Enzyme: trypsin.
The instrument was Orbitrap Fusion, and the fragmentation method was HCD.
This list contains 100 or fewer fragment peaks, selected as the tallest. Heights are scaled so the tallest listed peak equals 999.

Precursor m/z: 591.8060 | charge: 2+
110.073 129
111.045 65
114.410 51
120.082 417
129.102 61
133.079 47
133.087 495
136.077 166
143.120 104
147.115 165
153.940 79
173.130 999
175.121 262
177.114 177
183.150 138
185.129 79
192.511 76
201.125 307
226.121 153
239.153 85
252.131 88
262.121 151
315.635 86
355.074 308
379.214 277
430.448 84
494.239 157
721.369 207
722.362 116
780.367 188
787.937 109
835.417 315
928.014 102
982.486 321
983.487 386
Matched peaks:
120.082  immonium F
173.130  a2
175.121  y1
201.125  b2
262.121  int. FN
379.214  y3
494.239  y4
721.369  y6
835.417  y7
982.486  y8
983.487  y8 13C
Putative peptide: SIFNNLDGFR [0.99]
Modified residues: none
Molecular formula: C53H79N15O16
Calculated monoisotopic mass: 1181.5829 Da
Share of listed intensity explained: 55%
Cleavages seen: 6 of 9
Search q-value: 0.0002
Residues the ladder does not order: S1-I2, N5-L6, G8-F9